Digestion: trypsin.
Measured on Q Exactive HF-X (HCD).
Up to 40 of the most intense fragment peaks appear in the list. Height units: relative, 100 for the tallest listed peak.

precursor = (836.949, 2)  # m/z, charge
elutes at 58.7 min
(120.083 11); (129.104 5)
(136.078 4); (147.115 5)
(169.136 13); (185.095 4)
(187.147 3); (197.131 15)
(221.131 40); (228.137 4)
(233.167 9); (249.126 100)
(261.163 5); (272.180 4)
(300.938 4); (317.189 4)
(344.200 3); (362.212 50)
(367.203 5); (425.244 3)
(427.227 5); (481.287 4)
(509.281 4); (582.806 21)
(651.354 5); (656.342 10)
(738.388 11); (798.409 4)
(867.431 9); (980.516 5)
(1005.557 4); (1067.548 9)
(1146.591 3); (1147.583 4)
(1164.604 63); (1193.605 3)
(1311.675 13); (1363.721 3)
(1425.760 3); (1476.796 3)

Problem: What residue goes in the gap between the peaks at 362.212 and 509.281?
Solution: The spacing comes out at 147.069. That corresponds to phenylalanine (F), residue mass 147.068.

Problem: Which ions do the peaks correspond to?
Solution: 120.083 -> immonium F; 129.104 -> y1-H2O; 136.078 -> immonium Y; 147.115 -> y1; 185.095 -> int(PS); 221.131 -> a2; 228.137 -> int(NI); 233.167 -> int(FI-CO); 249.126 -> b2; 261.163 -> int(FI); 344.200 -> b3-H2O; 362.212 -> b3; 367.203 -> y3; 427.227 -> int(PSLE); 481.287 -> a4; 509.281 -> b4; 582.806 -> y11²⁺; 651.354 -> y6; 656.342 -> y12²⁺; 738.388 -> y7; 867.431 -> y8; 980.516 -> y9; 1067.548 -> y10; 1146.591 -> y11-H2O; 1147.583 -> y11-NH3; 1164.604 -> y11; 1193.605 -> b11; 1311.675 -> y12

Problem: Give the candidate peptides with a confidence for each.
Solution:
1. TFIFPSLESGNIGYK - firm